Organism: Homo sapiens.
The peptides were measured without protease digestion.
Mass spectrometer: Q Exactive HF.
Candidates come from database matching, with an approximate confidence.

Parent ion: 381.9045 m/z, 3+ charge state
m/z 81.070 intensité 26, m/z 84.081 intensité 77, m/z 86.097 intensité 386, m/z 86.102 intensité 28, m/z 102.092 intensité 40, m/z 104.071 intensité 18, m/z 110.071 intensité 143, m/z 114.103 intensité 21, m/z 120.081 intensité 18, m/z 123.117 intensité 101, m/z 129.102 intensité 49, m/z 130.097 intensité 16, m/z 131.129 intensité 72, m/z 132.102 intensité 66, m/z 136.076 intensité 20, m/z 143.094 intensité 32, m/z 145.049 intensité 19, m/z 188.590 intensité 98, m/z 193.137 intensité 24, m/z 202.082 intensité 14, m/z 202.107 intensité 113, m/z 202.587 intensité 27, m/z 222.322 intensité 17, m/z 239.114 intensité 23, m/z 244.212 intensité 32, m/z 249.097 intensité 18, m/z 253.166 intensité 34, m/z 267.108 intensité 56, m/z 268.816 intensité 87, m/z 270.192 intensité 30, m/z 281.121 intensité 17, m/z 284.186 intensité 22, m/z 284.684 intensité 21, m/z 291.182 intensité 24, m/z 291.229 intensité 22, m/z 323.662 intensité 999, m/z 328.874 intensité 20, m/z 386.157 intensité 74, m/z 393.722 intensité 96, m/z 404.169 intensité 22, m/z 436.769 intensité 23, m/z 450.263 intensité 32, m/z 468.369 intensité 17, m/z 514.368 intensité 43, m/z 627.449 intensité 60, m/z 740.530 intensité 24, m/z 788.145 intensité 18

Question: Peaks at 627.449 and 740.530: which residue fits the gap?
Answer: A residue mass of 113.084, that of leucine or isoleucine (L/I), matches the observed gap of 113.081.

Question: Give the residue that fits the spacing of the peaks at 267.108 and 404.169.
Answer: The difference is 137.061, which corresponds to histidine (H), residue mass 137.059.

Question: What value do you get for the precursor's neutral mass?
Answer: Result 1142.692 Da; calc: (m/z − 1.00728) × 3.

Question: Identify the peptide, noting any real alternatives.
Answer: HEHLIRLLL
Estimated probability: 0.99

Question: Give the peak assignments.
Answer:
86.097  imm. L/I
110.071  imm. H
393.722  b6^2
386.157  b3-H2O
132.102  y1
627.449  y5
267.108  b2
514.368  y4
450.263  b7^2
202.587  b3^2
740.530  y6
239.114  a2
404.169  b3
249.097  b2-H2O

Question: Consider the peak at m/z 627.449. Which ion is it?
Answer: m/z 627.449 is y5: the last 5 residues (IRLLL), charge 1+.

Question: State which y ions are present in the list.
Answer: y1, y4, y5 and y6.

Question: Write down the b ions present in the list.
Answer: b2, b3, b6 and b7.